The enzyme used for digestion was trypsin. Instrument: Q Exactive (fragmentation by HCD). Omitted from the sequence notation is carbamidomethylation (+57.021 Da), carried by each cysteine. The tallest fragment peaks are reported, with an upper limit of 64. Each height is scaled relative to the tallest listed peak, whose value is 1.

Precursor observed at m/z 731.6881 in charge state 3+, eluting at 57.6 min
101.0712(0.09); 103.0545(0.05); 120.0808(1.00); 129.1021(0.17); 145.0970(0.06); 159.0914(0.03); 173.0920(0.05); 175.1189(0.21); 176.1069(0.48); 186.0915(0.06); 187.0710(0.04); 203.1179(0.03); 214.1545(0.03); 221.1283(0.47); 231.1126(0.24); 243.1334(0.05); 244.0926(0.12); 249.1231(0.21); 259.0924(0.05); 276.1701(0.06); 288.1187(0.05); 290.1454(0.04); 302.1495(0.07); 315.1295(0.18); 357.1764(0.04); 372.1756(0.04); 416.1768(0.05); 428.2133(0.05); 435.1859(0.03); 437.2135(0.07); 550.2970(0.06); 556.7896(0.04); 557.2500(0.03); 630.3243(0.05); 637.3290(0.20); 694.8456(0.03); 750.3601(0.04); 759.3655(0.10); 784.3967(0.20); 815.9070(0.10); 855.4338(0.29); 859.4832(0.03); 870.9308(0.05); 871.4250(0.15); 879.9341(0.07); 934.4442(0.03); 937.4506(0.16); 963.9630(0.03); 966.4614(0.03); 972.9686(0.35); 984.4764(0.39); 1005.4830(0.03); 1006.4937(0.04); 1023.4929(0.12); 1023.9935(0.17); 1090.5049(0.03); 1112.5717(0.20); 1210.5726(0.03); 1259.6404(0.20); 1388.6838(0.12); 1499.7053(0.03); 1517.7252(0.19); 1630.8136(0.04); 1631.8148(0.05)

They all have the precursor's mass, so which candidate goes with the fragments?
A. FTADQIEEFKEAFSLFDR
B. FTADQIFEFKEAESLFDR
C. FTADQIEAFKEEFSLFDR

A
The b and y ion matches total 24 for A, 16 for B and 18 for C.

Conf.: firm, 99%
Fragment annotation: [(101.0712, "Q immonium"), (120.0808, "F immonium"), (145.0970, "TA-CO internal"), (173.0920, "TA internal"), (175.1189, "y1"), (187.0710, "AD internal"), (221.1283, "a2"), (231.1126, "b2-H2O"), (243.1334, "IE internal"), (244.0926, "DQ internal"), (249.1231, "b2"), (259.0924, "EE internal"), (276.1701, "FK internal"), (288.1187, "TAD internal"), (290.1454, "y2"), (302.1495, "b3-H2O"), (315.1295, "ADQ internal"), (357.1764, "DQI internal"), (372.1756, "IEE internal"), (416.1768, "TADQ internal"), (428.2133, "ADQI internal"), (435.1859, "b4"), (437.2135, "y3"), (550.2970, "y4"), (556.7896, "y9++"), (630.3243, "y10++"), (637.3290, "y5"), (694.8456, "y11++"), (750.3601, "y12-H2O++"), (759.3655, "y12++"), (784.3967, "y6"), (815.9070, "y13++"), (855.4338, "y7"), (870.9308, "y14-H2O++"), (871.4250, "y14-NH3++"), (879.9341, "y14++"), (937.4506, "y15++"), (963.9630, "y16-H2O++"), (966.4614, "y8-H2O"), (972.9686, "y16++"), (984.4764, "y8"), (1023.4929, "y17++"), (1023.9935, "y17++ M+1"), (1112.5717, "y9"), (1259.6404, "y10"), (1388.6838, "y11"), (1499.7053, "y12-H2O"), (1517.7252, "y12"), (1630.8136, "y13"), (1631.8148, "y13 M+1")]